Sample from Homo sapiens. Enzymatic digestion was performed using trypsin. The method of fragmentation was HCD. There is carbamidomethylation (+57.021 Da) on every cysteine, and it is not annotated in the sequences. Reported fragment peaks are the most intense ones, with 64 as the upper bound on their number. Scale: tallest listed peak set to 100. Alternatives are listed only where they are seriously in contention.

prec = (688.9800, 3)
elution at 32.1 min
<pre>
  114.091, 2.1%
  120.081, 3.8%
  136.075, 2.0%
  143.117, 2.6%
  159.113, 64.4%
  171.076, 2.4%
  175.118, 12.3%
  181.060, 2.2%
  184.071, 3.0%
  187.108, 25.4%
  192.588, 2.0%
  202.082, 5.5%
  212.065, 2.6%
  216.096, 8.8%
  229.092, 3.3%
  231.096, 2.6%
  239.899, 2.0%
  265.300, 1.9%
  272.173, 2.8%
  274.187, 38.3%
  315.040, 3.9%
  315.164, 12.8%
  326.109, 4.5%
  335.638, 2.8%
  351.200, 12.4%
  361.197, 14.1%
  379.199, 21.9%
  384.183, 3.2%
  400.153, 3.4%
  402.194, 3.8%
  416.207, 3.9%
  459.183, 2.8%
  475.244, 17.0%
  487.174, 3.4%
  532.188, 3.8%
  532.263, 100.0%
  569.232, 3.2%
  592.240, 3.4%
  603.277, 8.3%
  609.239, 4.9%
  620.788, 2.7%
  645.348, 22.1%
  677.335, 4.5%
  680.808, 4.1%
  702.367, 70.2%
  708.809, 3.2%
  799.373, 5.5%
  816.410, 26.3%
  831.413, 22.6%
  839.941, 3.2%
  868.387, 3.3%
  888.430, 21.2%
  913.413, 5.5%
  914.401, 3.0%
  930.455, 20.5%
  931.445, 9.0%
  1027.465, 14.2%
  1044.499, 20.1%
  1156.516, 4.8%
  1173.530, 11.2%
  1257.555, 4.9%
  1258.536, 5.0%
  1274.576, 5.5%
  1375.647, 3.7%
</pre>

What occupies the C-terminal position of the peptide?
R = arginine.

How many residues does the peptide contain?
Residue count: 19.

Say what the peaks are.
y4	532.263
y6	702.367
a2	159.113
y7	816.410
b2	187.108
y5	645.348
y8	930.455
y9	1044.499
y3	475.244
y9-NH3	1027.465
y2	361.197
b3	315.164
y1	175.118
y10	1173.530
int QS	216.096
b6	603.277
y11	1274.576
y7-NH3	799.373
int SN	202.082
y8-NH3	913.413
y11-NH3	1257.555
y10-NH3	1156.516
b4	402.194
y12	1375.647
int NN	229.092
b4-H2O	384.183
int SN-H2O	184.071
int TENN	459.183
int TE	231.096

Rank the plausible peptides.
SVQSSNSTTENNNGLGNWR
Certainty: very strong

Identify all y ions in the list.
y1, y2, y3, y4, y5, y6, y7, y8, y9, y10, y11 and y12.

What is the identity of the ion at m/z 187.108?
Assignment for m/z 187.108: b2, i.e. the first 2 residues (SV), charge 1+.

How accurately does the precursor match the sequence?
theoretical_mz=688.9825; error=-3.6 ppm.

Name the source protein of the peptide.
Trinucleotide repeat-containing gene 6B protein (TNRC6B, Q9UPQ9), residues 267 to 285.